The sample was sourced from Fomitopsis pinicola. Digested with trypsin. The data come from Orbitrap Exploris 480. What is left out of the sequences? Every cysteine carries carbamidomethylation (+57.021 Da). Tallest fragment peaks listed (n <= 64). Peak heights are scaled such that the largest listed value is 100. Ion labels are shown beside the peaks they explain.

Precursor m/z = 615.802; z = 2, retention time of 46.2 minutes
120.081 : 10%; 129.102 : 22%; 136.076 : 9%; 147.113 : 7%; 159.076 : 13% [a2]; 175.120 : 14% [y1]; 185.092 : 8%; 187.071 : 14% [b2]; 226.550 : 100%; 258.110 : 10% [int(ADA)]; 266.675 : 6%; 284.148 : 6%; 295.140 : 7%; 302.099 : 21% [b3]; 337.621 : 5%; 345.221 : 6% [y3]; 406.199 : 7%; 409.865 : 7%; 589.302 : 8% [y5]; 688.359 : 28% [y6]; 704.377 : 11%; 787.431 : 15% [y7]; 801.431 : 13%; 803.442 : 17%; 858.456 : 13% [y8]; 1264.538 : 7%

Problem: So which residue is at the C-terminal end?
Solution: R (arginine).

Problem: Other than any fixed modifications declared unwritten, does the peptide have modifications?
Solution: No, none to report.

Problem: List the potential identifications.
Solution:
* DADAAVVEDVAR, very strong, 99%

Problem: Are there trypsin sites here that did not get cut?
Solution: Missed sites: 0.

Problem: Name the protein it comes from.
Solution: Chitin synthase (FOMPIDRAFT_160195, S8FQT8, Fomitopsis schrenkii), residues 758 to 769.